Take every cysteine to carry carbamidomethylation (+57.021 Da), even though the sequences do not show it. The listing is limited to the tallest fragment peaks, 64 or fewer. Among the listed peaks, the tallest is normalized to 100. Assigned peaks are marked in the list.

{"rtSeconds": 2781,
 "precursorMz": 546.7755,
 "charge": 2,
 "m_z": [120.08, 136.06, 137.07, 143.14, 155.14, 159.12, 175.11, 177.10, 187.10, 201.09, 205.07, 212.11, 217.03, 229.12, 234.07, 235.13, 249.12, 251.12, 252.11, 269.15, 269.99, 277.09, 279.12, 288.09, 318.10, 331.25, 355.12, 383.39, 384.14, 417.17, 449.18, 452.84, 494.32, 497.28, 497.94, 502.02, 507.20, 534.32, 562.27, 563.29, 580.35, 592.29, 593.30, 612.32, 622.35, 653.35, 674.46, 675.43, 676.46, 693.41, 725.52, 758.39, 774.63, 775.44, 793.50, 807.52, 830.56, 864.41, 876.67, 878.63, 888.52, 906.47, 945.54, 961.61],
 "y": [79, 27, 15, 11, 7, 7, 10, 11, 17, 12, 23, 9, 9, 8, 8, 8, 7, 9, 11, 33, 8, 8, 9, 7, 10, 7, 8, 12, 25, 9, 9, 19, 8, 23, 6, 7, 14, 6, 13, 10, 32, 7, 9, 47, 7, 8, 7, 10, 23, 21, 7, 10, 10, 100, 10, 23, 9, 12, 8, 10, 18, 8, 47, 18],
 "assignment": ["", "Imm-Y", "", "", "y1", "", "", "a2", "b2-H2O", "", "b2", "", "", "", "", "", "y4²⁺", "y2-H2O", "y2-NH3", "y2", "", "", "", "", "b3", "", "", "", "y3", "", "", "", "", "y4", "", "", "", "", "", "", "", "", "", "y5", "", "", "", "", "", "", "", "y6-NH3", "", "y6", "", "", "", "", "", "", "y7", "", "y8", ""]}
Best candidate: FGIYDIDNK[Label:13C(6)15N(2)]
Assignment confidence: firm, 99%
Modified residues: a heavy SILAC label on K9 | Formula: C44[13C]6H73N9[15N]2O16 | Calculated monoisotopic mass: 1091.5379 Da | Mass error: -1.3 ppm | Share of listed intensity explained: 43% | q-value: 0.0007 | Taxon: Homo sapiens | Precursor neutral mass: 1091.536 Da | Residues the ladder does not order: none

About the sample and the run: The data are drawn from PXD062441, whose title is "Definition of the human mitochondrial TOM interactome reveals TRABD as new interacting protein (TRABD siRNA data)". The origin of the sample is Homo sapiens. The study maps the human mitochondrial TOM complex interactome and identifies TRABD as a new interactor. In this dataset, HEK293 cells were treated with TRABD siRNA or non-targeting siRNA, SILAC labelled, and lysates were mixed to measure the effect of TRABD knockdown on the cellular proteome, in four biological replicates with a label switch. Conditions of this sample: strain: HEK293 Flp-In T-REx; material: whole cell lysate; medium: SILAC DMEM high glucose with 10% dialyzed FBS; time: 72 h after siRNA transfection; silac mix: TRABD siRNA versus non-targeting siRNA. The proteins underwent trypsin digestion. Precursors were fragmented using HCD; instrument: Orbitrap Ascend. Fragment m/z values are accurate only to about 0.5.